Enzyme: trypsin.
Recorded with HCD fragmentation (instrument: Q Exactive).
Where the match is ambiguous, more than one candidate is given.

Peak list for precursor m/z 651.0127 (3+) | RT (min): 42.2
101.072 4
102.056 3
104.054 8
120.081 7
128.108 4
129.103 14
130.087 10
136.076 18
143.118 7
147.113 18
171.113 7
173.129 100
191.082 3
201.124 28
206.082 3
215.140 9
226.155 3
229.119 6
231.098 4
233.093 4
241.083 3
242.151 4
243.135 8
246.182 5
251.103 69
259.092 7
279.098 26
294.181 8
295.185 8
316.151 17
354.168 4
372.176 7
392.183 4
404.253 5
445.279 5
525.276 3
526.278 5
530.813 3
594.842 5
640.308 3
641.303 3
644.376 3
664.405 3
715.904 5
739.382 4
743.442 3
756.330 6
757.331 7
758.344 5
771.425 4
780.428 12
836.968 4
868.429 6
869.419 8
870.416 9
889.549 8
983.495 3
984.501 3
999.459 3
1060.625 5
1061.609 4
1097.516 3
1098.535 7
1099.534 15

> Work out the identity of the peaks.
147.113: y1 +K
246.182: y2 +V
404.253: y4 +SA
664.405: y6 +FL
889.549: y8 +PK
445.279: y8++
1060.625: y10 +GN
530.813: y10++
594.842: y11++ +Q
715.904: y13++ +EL
780.428: y14++ +E
836.968: y15++ +I
279.098: b2 +DY
392.183: b3 +I
129.103: y1-H2O
130.087: y1-NH3
771.425: y14-H2O++
251.103: a2
354.168: int(IEE-H2O)
372.176: int(IEE)
644.376: int(PKFLSA)
101.072: Imm-Q
102.056: Imm-E
120.081: Imm-F
136.076: Imm-Y

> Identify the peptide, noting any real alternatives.
1) DYIEELQGNPKFLSAVK	firm, 99%